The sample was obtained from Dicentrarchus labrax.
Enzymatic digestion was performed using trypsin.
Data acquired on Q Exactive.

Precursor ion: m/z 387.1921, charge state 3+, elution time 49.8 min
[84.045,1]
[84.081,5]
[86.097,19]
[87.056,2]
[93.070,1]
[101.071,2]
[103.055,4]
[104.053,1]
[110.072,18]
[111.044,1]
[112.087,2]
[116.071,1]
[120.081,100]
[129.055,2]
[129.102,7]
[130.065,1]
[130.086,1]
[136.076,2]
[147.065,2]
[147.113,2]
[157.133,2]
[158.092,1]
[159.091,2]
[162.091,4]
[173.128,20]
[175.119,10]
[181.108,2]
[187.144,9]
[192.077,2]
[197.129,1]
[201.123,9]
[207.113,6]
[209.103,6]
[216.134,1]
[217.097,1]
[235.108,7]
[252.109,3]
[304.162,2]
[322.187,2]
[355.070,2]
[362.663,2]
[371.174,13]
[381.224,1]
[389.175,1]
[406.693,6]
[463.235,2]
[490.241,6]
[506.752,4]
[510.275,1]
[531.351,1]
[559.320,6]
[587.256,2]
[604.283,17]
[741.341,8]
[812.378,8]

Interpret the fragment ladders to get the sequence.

The precursor, m/z 387.1921 with charge state 3+, has neutral mass 1158.554 Da.

Reading from the C-terminal end, the y series starts at water plus a proton (19.018):
y1 175.119: +156.101 = R
y2 304.162: +129.043 = E
y3 490.241: +186.079 = W
y4 604.283: +114.042 = N
y5 741.341: +137.058 = H
y6 812.378: +71.037 = A
MH+ - last y ion: 347.18 = residues not identified by this step

Combined: [gap 347.18]AHNWER. These steps give only the mass of each gap.

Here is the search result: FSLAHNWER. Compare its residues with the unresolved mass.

- FSL: calculated 347.185, observed 347.18
Whole peptide: calculated 1158.557 Da, measured 1158.554.

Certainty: very high, 99%
Fragment assignments: 84.05: Imm-E-18; 86.10: Imm-L/I; 87.06: Imm-N; 110.07: Imm-H; 112.09: Imm-R-17; 120.08: Imm-F; 158.09: y1-17; 159.09: Imm-W; 173.13: int SL-28; 175.12: y1; 181.11: int AH-28; 201.12: int SL; 207.11: a2; 209.10: int AH; 217.10: b2-18; 235.11: b2; 252.11: int HN; 304.16: y2; 322.19: int LAH; 362.66: y5-17^2+; 371.17: y5^2+; 406.69: y6^2+; 463.24: y7^2+; 490.24: y3; 506.75: y8^2+; 587.26: y4-17; 604.28: y4; 741.34: y5; 812.38: y6